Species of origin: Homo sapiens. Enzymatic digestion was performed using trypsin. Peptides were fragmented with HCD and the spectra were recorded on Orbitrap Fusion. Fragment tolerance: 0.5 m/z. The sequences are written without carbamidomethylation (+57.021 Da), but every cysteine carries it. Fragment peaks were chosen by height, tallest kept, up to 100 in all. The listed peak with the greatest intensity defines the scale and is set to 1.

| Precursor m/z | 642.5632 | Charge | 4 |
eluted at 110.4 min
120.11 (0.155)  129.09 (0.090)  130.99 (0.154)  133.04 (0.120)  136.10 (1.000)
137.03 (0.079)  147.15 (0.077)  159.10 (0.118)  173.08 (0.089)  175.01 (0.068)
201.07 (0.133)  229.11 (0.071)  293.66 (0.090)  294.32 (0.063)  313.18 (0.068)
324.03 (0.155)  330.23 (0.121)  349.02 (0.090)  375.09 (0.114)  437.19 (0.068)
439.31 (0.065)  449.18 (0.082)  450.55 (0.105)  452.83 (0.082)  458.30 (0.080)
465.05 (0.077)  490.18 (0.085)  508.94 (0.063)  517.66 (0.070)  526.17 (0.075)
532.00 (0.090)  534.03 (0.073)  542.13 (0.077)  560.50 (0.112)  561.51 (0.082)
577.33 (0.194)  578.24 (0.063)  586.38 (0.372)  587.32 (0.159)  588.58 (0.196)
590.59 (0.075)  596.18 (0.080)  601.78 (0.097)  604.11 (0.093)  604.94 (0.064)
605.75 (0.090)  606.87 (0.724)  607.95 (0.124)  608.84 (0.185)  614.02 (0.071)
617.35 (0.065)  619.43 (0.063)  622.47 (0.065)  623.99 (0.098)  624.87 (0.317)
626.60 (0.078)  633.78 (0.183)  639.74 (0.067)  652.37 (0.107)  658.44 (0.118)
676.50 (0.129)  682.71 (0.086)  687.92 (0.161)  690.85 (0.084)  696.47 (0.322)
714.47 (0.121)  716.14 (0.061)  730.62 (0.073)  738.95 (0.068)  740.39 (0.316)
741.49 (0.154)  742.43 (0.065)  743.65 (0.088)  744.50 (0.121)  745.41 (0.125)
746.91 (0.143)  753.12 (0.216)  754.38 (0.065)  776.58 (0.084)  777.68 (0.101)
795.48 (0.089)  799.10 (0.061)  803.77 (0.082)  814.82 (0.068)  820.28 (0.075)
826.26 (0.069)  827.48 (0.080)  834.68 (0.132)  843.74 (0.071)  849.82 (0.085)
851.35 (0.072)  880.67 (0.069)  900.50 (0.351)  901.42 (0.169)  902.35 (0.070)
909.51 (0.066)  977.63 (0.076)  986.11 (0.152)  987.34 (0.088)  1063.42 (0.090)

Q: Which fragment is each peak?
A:
- immonium Y, 136.10
- y7, 900.50
- b14++, 696.47
- y6, 740.39
- b15++, 753.12
- y5, 577.33
- y7 M+1, 901.42
- y6 M+1, 741.49
- y16++, 986.11
- y19+++, 746.91
- b16++, 834.68
- b4, 330.23
- b2, 159.10
- y3, 375.09
- y1-H2O, 129.09
- y8, 1063.42
- y4, 490.18
- y1, 147.15
- b4-NH3, 313.18
- y5 M+1, 578.24

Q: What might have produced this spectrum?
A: SANGPGLYLIHGPNLYCYSDVEK, high, 99%

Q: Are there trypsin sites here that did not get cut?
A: Count: 0.